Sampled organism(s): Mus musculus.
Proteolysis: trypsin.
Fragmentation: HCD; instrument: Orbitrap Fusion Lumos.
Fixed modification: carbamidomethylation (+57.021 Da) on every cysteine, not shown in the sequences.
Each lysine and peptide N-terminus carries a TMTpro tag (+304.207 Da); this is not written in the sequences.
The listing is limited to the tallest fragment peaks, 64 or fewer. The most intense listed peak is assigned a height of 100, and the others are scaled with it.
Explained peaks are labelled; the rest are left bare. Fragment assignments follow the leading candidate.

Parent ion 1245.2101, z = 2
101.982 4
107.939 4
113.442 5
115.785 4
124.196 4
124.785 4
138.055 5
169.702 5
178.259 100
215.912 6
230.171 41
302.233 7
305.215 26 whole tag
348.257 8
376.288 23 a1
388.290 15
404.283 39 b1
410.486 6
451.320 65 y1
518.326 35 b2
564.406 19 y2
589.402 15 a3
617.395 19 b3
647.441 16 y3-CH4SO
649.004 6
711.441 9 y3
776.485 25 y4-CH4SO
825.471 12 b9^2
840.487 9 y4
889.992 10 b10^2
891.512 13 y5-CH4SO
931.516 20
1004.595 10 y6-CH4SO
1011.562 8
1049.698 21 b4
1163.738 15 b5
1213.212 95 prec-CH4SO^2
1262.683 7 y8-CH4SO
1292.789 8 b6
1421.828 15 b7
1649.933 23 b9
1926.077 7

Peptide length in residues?
Residue count: 13.

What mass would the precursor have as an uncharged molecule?
The neutral mass is 2488.406 Da, from (m/z − 1.00728) × 2.

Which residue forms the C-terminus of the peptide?
That is lysine (K).

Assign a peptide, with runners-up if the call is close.
VNVKNEEIDEM[Oxidation]IK
ID confidence: 99%
Other contenders: none found

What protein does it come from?
Myosin regulatory light chain 2, ventricular/cardiac muscle isoform (Myl2, P51667), residues 59 to 71.

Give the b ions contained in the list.
b1, b2, b3, b4, b5, b6, b7, b9 and b10.

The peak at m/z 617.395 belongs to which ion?
That peak, m/z 617.395, is b3: the first 3 residues (VNV), charge 1+.

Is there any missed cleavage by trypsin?
1; cleavage was missed after K4.